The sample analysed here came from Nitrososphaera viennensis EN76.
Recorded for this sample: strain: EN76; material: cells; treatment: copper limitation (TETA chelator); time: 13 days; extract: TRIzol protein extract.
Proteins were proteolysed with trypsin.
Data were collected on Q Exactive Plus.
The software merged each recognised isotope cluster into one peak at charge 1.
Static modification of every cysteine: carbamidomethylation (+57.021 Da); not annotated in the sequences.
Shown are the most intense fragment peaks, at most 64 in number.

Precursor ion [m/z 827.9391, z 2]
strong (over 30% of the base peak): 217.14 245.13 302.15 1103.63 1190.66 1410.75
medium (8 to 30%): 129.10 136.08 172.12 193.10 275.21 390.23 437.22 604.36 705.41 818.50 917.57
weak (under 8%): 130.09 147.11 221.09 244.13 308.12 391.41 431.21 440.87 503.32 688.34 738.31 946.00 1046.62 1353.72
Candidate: MLGYSGEVITTIDKK, 0.99
Modifications: none
Elemental formula: C73H123N17O24S
Theoretical neutral mass: 1653.8648 Da
Mass error: -0.7 ppm
Cleavages seen: 13 of 14
Protein match: Signal recognition particle 54 kDa protein (srp54, A0A060HKW9)
Position in protein: 85-99
Organism: Nitrososphaera viennensis
Observed mass: 1653.864 Da
Matched peaks: 147.11 [y(1)], 275.21 [y(2)], 390.23 [y(3)], 503.32 [y(4)], 604.36 [y(5)], 705.41 [y(6)], 818.50 [y(7)], 917.57 [y(8)], 1046.62 [y(9)], 1103.63 [y(10)], 1190.66 [y(11)], 1353.72 [y(12)], 1410.75 [y(13)], 245.13 [b(2)], 302.15 [b(3)], 738.31 [b(7)], 129.10 [y(1)-H2O], 130.09 [y(1)-NH3], 217.14 [a(2)], 193.10 [internal GY-CO], 221.09 [internal GY], 244.13 [internal DK], 308.12 [internal GYS], 136.08 [immonium Y]